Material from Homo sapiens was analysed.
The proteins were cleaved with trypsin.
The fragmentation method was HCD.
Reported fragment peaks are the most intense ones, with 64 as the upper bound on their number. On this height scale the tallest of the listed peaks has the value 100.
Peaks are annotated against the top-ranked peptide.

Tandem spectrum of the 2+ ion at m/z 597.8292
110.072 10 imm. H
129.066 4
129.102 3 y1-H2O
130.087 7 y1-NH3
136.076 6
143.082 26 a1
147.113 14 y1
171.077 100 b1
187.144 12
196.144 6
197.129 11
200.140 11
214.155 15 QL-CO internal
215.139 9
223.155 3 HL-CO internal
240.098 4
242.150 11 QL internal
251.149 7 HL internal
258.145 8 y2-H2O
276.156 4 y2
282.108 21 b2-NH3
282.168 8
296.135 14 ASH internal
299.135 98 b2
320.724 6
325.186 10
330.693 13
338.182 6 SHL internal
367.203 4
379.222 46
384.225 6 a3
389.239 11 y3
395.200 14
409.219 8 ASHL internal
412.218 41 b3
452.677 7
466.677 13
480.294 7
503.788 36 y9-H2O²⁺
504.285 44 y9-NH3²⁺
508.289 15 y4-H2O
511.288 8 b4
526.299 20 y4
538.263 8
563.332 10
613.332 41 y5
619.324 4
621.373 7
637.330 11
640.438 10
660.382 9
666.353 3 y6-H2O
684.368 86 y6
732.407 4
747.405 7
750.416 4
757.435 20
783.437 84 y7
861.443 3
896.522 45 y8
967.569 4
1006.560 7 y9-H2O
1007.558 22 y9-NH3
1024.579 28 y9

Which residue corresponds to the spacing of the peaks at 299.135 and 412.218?
Observed difference: 113.083. Matching residue: leucine or isoleucine (L/I). Residue mass: 113.084.

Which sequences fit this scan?
1. [+42.0106]-QQLVASHLEK | confident, 99%

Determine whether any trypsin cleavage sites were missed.
Missed cleavages: none.

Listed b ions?
b1, b2, b3 and b4.